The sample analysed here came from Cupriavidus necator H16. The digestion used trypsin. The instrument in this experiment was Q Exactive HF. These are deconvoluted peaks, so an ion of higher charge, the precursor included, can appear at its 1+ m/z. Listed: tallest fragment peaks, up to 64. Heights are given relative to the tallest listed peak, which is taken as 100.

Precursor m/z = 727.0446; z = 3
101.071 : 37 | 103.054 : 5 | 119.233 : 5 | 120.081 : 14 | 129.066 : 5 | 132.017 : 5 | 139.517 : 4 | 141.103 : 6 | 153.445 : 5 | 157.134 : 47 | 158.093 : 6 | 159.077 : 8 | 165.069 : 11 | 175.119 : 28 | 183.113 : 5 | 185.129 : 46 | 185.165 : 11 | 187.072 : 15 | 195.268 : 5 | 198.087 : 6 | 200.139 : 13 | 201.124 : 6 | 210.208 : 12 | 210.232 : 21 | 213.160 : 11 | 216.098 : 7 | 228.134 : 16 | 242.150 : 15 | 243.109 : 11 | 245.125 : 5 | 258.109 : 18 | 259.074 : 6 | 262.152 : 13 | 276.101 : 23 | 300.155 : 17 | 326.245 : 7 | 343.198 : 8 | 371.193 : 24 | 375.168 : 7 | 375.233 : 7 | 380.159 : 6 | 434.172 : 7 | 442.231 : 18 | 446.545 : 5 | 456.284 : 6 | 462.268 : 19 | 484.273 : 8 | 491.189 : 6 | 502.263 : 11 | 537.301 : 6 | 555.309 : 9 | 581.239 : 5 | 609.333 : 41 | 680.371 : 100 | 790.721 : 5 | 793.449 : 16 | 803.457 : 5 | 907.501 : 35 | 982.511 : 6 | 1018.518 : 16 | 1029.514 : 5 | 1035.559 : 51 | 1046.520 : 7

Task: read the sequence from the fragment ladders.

The precursor at m/z 727.0446 with charge 3+ has a neutral mass of 2178.112 Da.

y series (read from the C-terminus; start 19.018, water plus a proton):
y1 175.119: +156.101 = R
y2 262.152: +87.033 = S
y3 375.233: +113.081 = L/I
y4 462.268: +87.035 = S
y5 609.333: +147.065 = F
y6 680.371: +71.038 = A
y7 793.449: +113.078 = L/I
y8 907.501: +114.052 = N
y9 1035.559: +128.058 = Q
Gap from the last y ion to MH+: 1143.56 = a gap, left open

b ladder, starting at 1.007 for a proton, read from the N-terminus:
b2 185.129: +184.122 = maybe A + L/I; order not shown
b3 242.150: +57.021 = G
b4 371.193: +129.043 = E
b5 484.273: +113.080 = L/I
b6 555.309: +71.036 = A

Across the two ladders, b 555.309 to the complement of y 1035.559: 589.26 = a gap, left open

Sequence with mass gaps: [184.122]GELA[589.26]QNLAFSLSR. L stands for leucine or isoleucine, which have the same mass.

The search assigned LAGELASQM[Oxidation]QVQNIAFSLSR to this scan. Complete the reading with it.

184.122: LA, 184.121 by calculation
589.26: SQM[Oxidation]QV, 589.253 by calculation
The peptide's calculated mass is 2178.110 Da.

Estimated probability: 99%
Ions assigned: 101.071 = Imm-Q, 120.081 = Imm-F, 129.066 = internal AG, 157.134 = a2, 158.093 = y1-NH3, 159.077 = internal AS, 175.119 = y1, 183.113 = internal SL-H2O, 185.129 = b2, 187.072 = internal GE, 198.087 = internal SQ-H2O, 200.139 = internal QV-CO, 201.124 = internal SL, 216.098 = internal SQ, 228.134 = internal QV, 242.150 = b3, 243.109 = internal QN, 245.125 = y2-NH3, 258.109 = internal AGE, 262.152 = y2, 276.101 = internal QM[Oxidation], 300.155 = internal GEL, 343.198 = a4, 371.193 = b4, 375.168 = internal M[Oxidation]QV, 375.233 = y3, 434.172 = internal ASQM[Oxidation], 456.284 = a5, 462.268 = y4, 484.273 = b5, 491.189 = internal SQM[Oxidation]Q, 537.301 = b6-H2O, 555.309 = b6, 609.333 = y5, 680.371 = y6, 793.449 = y7, 907.501 = y8, 1018.518 = y9-NH3, 1035.559 = y9